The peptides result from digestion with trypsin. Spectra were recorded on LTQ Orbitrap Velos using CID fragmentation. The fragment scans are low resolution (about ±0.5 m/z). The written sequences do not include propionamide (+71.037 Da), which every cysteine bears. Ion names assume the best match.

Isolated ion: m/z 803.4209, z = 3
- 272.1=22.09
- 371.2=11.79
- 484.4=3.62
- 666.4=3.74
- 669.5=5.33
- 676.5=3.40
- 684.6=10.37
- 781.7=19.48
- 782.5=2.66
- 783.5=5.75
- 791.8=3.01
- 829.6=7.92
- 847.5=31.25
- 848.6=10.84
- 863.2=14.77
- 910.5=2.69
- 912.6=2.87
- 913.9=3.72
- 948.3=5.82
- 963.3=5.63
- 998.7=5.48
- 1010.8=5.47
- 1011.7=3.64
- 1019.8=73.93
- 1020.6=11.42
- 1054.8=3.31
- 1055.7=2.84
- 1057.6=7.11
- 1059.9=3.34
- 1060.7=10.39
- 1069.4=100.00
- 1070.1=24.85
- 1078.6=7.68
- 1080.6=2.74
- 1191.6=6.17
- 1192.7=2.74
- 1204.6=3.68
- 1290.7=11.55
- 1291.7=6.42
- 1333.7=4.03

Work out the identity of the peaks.
272.1 y2, 371.2 y3, 484.4 y4, 669.5 y6, 783.5 y7, 912.6 y8, 676.5 y11²⁺, 781.7 y13²⁺, 863.2 y14²⁺, 948.3 y16²⁺, 998.7 y17²⁺, 684.6 b7, 847.5 b8, 963.3 b17²⁺, 1019.8 b18²⁺, 1069.4 b19²⁺, 910.5 y15-H2O²⁺, 666.4 b7-H2O, 829.6 b8-H2O, 1010.8 b18-H2O²⁺, 848.6 b8 iso1

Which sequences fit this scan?
LAVETGLYPIFEYENGQLVPR
Conf.: 0.99
Not ruled out: none found

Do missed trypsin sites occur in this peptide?
No site was missed.